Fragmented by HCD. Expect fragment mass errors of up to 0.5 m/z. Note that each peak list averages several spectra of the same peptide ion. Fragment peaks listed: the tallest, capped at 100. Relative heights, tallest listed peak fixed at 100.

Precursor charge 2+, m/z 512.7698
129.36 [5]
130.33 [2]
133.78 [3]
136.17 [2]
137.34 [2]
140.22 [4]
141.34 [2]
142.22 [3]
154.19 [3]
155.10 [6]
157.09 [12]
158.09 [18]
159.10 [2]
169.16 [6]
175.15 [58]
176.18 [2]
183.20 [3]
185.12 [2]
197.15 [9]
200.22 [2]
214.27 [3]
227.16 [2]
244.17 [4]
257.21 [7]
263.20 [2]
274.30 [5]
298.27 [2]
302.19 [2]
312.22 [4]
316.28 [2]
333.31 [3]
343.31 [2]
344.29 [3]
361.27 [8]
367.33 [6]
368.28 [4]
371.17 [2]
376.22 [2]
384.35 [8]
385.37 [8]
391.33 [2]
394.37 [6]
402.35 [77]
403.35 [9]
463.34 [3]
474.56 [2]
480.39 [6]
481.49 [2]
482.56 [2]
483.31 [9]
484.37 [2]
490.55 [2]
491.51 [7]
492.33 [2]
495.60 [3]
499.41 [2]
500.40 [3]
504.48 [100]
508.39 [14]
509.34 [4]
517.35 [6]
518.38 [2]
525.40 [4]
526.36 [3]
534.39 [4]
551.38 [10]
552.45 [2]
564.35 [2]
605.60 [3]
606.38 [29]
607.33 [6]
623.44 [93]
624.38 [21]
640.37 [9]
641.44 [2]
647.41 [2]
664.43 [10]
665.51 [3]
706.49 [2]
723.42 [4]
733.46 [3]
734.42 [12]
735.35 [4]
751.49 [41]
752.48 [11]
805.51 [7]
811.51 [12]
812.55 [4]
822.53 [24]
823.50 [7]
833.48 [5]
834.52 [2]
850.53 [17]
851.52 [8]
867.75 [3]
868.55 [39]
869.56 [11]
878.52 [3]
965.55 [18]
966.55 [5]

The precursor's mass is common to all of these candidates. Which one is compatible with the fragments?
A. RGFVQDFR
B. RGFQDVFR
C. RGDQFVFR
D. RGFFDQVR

Choice D, RGFFDQVR.

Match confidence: 0.99
Fragment assignments:
| m/z | ion |
|---|---|
| 623.44 | b5 |
| 402.35 | y3 |
| 175.15 | y1 |
| 751.49 | b6 |
| 868.55 | y7 |
| 606.38 | b5-NH3 |
| 822.53 | a7 |
| 624.38 | b5 isotope |
| 158.09 | y1-NH3 |
| 850.53 | b7 |
| 508.39 | b4 |
| 811.51 | y6 |
| 734.42 | b6-NH3 |
| 752.48 | b6 isotope |
| 869.56 | y7 isotope |
| 664.43 | y5 |
| 197.15 | b2-NH3 |
| 403.35 | y3 isotope |
| 361.27 | b3 |
| 384.35 | y3-H2O |
| 480.39 | a4 |
| 517.35 | y4 |
| 607.33 | b5-NH3 isotope |
| 274.30 | y2 |
| 833.48 | b7-NH3 |
| 735.35 | b6-NH3 isotope |
| 509.34 | b4 isotope |
| 723.42 | a6 |
| 812.55 | y6 isotope |
| 333.31 | a3 |
| 733.46 | b6-H2O |
| 500.40 | y4-NH3 |
| 214.27 | b2 |
| 665.51 | y5 isotope |
| 344.29 | b3-NH3 |
| 834.52 | b7-NH3 isotope |
| 518.38 | y4 isotope |